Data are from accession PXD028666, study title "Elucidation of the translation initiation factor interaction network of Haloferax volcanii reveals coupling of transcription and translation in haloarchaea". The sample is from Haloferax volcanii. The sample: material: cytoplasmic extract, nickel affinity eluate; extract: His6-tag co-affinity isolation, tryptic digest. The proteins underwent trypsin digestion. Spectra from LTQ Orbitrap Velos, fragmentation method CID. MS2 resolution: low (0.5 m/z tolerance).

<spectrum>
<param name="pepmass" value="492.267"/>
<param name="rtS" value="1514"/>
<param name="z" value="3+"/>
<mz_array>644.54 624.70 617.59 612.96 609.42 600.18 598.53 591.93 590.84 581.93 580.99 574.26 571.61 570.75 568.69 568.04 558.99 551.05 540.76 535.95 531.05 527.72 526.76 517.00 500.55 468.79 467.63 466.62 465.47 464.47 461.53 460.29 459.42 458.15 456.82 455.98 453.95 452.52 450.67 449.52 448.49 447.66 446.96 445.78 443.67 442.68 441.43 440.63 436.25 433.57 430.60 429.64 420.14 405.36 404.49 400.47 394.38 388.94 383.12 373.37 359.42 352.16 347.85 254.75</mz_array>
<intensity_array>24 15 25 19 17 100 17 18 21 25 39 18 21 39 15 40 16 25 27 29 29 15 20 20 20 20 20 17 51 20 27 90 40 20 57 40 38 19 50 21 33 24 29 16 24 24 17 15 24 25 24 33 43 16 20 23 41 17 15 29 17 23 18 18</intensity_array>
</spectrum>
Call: YIKATPIAHTM[Oxidation]GR [0.80]; or something else [0.20]
Peak assignments: 500.55 is y9++ | 535.95 is y10++ | 600.18 is y11++ | 394.38 is b7++ | 429.64 is b8++